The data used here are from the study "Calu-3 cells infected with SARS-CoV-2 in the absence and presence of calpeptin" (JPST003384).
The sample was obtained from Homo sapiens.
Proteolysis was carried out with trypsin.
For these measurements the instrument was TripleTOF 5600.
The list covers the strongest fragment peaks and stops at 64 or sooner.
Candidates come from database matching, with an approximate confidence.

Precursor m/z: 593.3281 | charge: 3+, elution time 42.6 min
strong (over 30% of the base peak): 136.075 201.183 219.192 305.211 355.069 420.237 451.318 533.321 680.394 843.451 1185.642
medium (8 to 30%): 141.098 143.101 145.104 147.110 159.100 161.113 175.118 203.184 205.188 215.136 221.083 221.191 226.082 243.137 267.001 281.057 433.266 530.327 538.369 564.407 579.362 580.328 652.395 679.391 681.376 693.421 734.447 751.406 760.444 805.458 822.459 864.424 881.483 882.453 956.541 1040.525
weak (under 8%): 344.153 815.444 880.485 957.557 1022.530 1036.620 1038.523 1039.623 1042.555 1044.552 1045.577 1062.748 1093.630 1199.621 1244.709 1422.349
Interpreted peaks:
451.318: y1 +K(+304.21)
693.421: y3 +NQ
822.459: y4 +E
420.237: b1 +(+304.21)-D
533.321: b2 +I
680.394: b3 +F
843.451: b4 +Y
956.541: b5 +I
1199.621: b7 +EN
652.395: a3
136.075: Imm-Y
305.211: tag ion
Possible peptides:
- (+304.21)-DIFYIENQK(+304.21), 90%
PTMs: an iTRAQ 8-plex tag on the N-terminus and an iTRAQ 8-plex tag on K9
Intensity explained: 37%
Bonds covered: 8 of 8
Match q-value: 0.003
Neutral mass: 1776.962 Da